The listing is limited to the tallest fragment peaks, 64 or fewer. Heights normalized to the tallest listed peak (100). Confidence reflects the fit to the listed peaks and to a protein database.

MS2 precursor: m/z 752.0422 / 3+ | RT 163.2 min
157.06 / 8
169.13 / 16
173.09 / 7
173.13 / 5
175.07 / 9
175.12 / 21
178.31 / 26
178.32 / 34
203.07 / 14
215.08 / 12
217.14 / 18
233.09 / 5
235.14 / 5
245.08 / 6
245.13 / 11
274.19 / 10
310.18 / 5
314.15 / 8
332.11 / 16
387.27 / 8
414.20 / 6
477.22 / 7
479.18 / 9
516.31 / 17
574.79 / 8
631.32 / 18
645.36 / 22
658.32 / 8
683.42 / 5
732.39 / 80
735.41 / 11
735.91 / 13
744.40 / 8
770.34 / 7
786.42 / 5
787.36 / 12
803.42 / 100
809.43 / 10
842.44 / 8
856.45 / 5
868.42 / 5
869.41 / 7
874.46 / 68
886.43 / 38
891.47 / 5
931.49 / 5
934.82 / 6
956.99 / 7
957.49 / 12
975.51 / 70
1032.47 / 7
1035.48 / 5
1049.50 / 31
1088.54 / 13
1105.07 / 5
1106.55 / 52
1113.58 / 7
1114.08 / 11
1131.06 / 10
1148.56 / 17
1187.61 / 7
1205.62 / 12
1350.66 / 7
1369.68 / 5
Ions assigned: 175.12 = y1, 274.19 = y2, 387.27 = y3, 516.31 = y4, 645.36 = y5, 732.39 = y6, 803.42 = y7, 874.46 = y8, 975.51 = y9, 1106.55 = y10, 1205.62 = y11, 245.13 = b2, 658.32 = b6, 787.36 = b7, 886.43 = b8, 1049.50 = b9, 1148.56 = b10, 856.45 = y8-H2O, 957.49 = y9-H2O, 1088.54 = y10-H2O, 1187.61 = y11-H2O, 1350.66 = y12-H2O, 770.34 = b7-NH3, 868.42 = b8-H2O, 869.41 = b8-NH3, 1032.47 = b9-NH3, 217.14 = a2, 173.09 = int TA, 215.08 = int MT-H2O, 233.09 = int MT, 414.20 = int ENGI
Best match: LMENGIEVYVMTAASEELVR
Confidence in the match: confident, 99%
PTMs: none
Formula: C97H160N24O33S2
Precursor error: +1.2 ppm
Bonds covered: 15 of 19
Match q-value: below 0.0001
Residues the ladder does not order: L1-M2, E3-I6

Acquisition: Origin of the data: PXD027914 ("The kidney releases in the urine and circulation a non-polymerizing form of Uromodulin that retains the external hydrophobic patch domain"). Recorded for this sample: organism: Homo sapiens; method: Orbitrap Fusion Lumos, trypsin digest, EThcD. The proteins underwent trypsin digestion. How were the ions fragmented? By HCD.